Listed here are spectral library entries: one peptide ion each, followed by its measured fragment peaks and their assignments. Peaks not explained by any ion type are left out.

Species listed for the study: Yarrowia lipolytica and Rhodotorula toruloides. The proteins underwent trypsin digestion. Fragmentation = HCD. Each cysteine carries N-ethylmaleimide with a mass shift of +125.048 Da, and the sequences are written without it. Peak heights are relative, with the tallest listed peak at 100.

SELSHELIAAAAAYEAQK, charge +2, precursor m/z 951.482
110.071 = 7 "immonium H" | 129.101 = 7 "y1-18" | 136.075 = 8 "immonium Y" | 147.112 = 7 "y1" | 217.080 = 10 "b2" | 225.097 = 4 "int(SH)"
257.158 = 10 "y2-18" | 258.143 = 11 "y2-17" | 267.108 = 10 "int(HE)" | 275.170 = 15 "y2" | 346.207 = 26 "y3" | 354.138 = 8 "int(SHE)"
467.224 = 11 "int(ELSH)" | 475.249 = 17 "y4" | 526.263 = 25 "a5" | 536.243 = 15 "b5-18" | 554.256 = 28 "b5" | 561.793 = 14 "b11^2"
597.311 = 15 "b12^2" | 632.834 = 6 "b13^2" | 638.315 = 24 "y5" | 655.307 = 8 "a6" | 665.288 = 6 "b6-18" | 683.298 = 65 "b6"
691.339 = 6 "y6-18" | 709.350 = 20 "y6" | 743.387 = 43 "y14^2" | 768.387 = 5 "a7" | 778.368 = 10 "b7-18" | 780.385 = 32 "y7"
786.902 = 15 "y15^2" | 796.384 = 67 "b7" | 843.442 = 17 "y16^2" | 851.424 = 38 "y8" | 881.473 = 6 "a8" | 891.449 = 7 "b8-18"
909.466 = 67 "b8" | 922.463 = 53 "y9" | 942.481 = 31 "parent-18^2" | 980.503 = 46 "b9" | 993.498 = 100 "y10" | 1051.539 = 37 "b10"
1106.583 = 62 "y11" | 1122.576 = 29 "b11" | 1193.613 = 23 "b12" | 1219.667 = 60 "y12" | 1264.655 = 22 "b13" | 1348.710 = 51 "y13"
1427.724 = 14 "b14" | 1485.767 = 11 "y14" | 1556.750 = 16 "b15" | 1572.809 = 11 "y15" | 1627.807 = 10 "b16" | 1755.836 = 7 "b17"
Conf.: 0.99

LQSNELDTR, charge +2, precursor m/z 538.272
175.119 = 6 "y1" | 225.122 = 10 "b2-17" | 242.149 = 28 "b2" | 276.166 = 28 "y2" | 329.183 = 2 "b3" | 391.191 = 6 "y3"
472.726 = 8 "y8-18^2" | 481.731 = 5 "y8^2" | 504.280 = 7 "y4" | 529.758 = 4 "parent-17^2" | 747.361 = 11 "y6" | 817.359 = 3 "y7-17"
834.396 = 100 "y7" | 945.424 = 8 "y8-17" | 962.443 = 5 "y8"
Conf.: 0.99